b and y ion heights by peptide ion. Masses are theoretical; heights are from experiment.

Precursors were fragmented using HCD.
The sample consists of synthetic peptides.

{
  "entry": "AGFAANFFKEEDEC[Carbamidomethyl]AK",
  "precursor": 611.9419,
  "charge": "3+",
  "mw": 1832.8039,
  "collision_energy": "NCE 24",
  "peakList": [[129.066,8,"b(2)"],[147.113,2,"y(1)"],[218.150,1,"y(2)"],[276.134,23,"b(3)"],[347.171,9,"b(4)"],[378.181,3,"y(3)"],[418.208,3,"b(5)"],[504.719,5,"y(8)^2"],[507.223,7,"y(4)"],[578.253,8,"y(9)^2"],[622.250,5,"y(5)"],[651.787,9,"y(10)^2"],[708.809,24,"y(11)^2"],[744.327,75,"y(12)^2"],[751.293,4,"y(6)"],[779.846,100,"y(13)^2"],[853.380,28,"y(14)^2"],[880.335,6,"y(7)"],[881.891,34,"y(15)^2"],[1008.430,3,"y(8)"],[1155.499,2,"y(9)"]]
}

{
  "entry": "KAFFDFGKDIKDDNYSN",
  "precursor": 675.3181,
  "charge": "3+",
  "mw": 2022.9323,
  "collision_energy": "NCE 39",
  "peakList": [[133.061,100,"y(1)"],[200.139,12,"b(2)"],[220.093,45,"y(2)"],[347.208,14,"b(3)"],[383.156,2,"y(3)"],[428.178,3,"y(7)^2"],[494.276,9,"b(4)"],[528.761,3,"b(9)^2"],[585.303,3,"b(10)^2"],[609.303,20,"b(5)"],[756.372,6,"b(6)"],[764.378,3,"b(13)^2"],[813.393,5,"b(7)"],[839.373,2,"y(14)^2"],[855.348,2,"y(7)"],[941.488,2,"b(8)"],[1056.515,6,"b(9)"],[1169.599,5,"b(10)"]]
}

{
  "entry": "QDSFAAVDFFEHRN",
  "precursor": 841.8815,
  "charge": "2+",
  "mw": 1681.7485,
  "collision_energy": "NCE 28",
  "peakList": [[133.061,15,"y(1)"],[244.093,26,"b(2)"],[289.162,15,"y(2)"],[331.125,32,"b(3)"],[426.221,41,"y(3)"],[549.230,9,"b(5)"],[555.263,24,"y(4)"],[620.267,12,"b(6)"],[702.332,38,"y(5)"],[720.339,56,"y(12)^2"],[849.400,53,"y(6)"],[964.427,100,"y(7)"],[1063.496,74,"y(8)"],[1134.533,82,"y(9)"],[1205.570,59,"y(10)"],[1352.638,15,"y(11)"]]
}

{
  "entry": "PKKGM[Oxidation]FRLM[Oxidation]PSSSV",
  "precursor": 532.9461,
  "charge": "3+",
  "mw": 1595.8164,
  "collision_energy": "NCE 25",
  "peakList": [[118.086,40,"y(1)"],[205.118,38,"y(2)"],[226.155,3,"b(2)"],[292.150,4,"y(3)"],[476.235,5,"y(5)"],[561.302,20,"b(9)^2"],[653.344,32,"b(11)^2"],[696.860,53,"b(12)^2"],[740.376,100,"b(13)^2"]]
}